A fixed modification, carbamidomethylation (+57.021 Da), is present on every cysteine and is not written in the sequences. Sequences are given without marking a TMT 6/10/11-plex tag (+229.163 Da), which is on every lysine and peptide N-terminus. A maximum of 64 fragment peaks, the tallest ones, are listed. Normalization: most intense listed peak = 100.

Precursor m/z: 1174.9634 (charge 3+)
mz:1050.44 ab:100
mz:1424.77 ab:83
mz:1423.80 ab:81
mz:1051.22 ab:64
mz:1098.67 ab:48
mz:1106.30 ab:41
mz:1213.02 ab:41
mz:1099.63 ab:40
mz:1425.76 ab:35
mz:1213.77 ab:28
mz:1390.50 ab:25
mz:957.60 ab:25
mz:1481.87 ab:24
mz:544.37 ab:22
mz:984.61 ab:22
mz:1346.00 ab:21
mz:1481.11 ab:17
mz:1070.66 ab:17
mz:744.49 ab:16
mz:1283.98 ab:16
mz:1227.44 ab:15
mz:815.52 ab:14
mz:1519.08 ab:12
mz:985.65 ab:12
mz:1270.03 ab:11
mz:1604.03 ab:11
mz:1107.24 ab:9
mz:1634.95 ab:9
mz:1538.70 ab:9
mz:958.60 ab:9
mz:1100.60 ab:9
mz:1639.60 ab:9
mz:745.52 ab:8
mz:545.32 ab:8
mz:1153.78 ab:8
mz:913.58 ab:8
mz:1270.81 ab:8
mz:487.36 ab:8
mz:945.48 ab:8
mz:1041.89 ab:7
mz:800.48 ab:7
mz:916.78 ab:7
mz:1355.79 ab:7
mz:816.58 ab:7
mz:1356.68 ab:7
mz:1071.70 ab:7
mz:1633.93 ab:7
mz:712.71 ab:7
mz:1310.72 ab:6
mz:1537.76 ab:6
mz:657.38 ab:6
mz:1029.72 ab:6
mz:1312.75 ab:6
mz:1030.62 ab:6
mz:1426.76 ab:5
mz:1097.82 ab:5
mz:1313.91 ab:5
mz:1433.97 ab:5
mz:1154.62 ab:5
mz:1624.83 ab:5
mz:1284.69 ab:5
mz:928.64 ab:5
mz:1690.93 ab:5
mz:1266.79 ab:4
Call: IEEAQLANPDIPLGPAEN[Deamidated]FLMTLASIGGLAAR - 75%
Measured neutral mass: 3521.868 Da
Interpreted peaks:
mz:1050.44 ab:100 "y21(2+)"
mz:1424.77 ab:83 "b25-18(2+)"
mz:1423.80 ab:81 "b11"
mz:1051.22 ab:64 "?"
mz:1098.67 ab:48 "b8"
mz:1106.30 ab:41 "?"
mz:1213.02 ab:41 "y24(2+)"
mz:1099.63 ab:40 "b8 iso1"
mz:1425.76 ab:35 "?"
mz:1213.77 ab:28 "?"
mz:1390.50 ab:25 "b24(2+)"
mz:957.60 ab:25 "?"
mz:1481.87 ab:24 "?"
mz:544.37 ab:22 "y6"
mz:984.61 ab:22 "b7"
mz:1346.00 ab:21 "b23-18(2+)"
mz:1481.11 ab:17 "?"
mz:1070.66 ab:17 "a8"
mz:744.49 ab:16 "y8"
mz:1283.98 ab:16 "?"
mz:1227.44 ab:15 "?"
mz:815.52 ab:14 "y9"
mz:1519.08 ab:12 "b27(2+)"
mz:985.65 ab:12 "b7 iso1"
mz:1270.03 ab:11 "y25(2+)"
mz:1604.03 ab:11 "b29(2+)"
mz:1107.24 ab:9 "?"
mz:1634.95 ab:9 "?"
mz:1538.70 ab:9 "?"
mz:958.60 ab:9 "?"
mz:1100.60 ab:9 "?"
mz:1639.60 ab:9 "b30(2+)"
mz:745.52 ab:8 "y8 iso1"
mz:545.32 ab:8 "y6 iso1"
mz:1153.78 ab:8 "?"
mz:913.58 ab:8 "b6"
mz:1270.81 ab:8 "?"
mz:487.36 ab:8 "y5"
mz:945.48 ab:8 "y19(2+)"
mz:1041.89 ab:7 "?"
mz:800.48 ab:7 "b5"
mz:916.78 ab:7 "?"
mz:1355.79 ab:7 "?"
mz:816.58 ab:7 "y9 iso1"
mz:1356.68 ab:7 "?"
mz:1071.70 ab:7 "?"
mz:1633.93 ab:7 "b13"
mz:712.71 ab:7 "?"
mz:1310.72 ab:6 "b10"
mz:1537.76 ab:6 "?"
mz:657.38 ab:6 "y7"
mz:1029.72 ab:6 "y11"
mz:1312.75 ab:6 "?"
mz:1030.62 ab:6 "?"
mz:1426.76 ab:5 "?"
mz:1097.82 ab:5 "?"
mz:1313.91 ab:5 "?"
mz:1433.97 ab:5 "b25(2+)"
mz:1154.62 ab:5 "?"
mz:1624.83 ab:5 "?"
mz:1284.69 ab:5 "?"
mz:928.64 ab:5 "y10"
mz:1690.93 ab:5 "b14"
mz:1266.79 ab:4 "?"

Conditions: Organism: Homo sapiens. The protein sample was treated with trypsin for digestion. The instrument was Orbitrap Fusion Lumos, and the fragmentation method was CID. Expect fragment mass errors of up to 0.5 m/z.